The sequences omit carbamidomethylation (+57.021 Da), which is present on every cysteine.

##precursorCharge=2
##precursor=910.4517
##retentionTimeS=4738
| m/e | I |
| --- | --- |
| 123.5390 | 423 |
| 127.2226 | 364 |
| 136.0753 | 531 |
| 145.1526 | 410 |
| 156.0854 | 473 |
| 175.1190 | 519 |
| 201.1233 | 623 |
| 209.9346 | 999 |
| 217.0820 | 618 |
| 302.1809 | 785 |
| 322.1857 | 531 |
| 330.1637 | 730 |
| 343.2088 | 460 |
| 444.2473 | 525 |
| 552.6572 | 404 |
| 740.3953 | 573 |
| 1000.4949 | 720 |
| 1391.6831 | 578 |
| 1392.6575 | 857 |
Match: TDLVDYIQQHYTAPR (90%)
Modifications: none
Calculated mass: 1818.8901 Da
Explained intensity: 32%
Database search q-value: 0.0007
Species: Phaeodactylum tricornutum
Matched peaks: b3 330.1637, y8 1000.4949, b2 217.0820, immonium Y 136.0753, y1 175.1190, y3 343.2088

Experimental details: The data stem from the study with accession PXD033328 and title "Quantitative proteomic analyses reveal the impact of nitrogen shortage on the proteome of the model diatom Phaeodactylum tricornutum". The sample analysed here came from Phaeodactylum tricornutum. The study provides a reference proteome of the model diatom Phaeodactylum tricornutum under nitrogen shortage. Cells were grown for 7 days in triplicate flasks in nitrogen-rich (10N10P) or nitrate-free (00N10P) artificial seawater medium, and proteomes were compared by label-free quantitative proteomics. Recorded for this sample: strain: Pt1 CCMP2561; material: cells; time: 7 days. Proteins were digested with trypsin. Spectra from Q Exactive HF, fragmentation method HCD.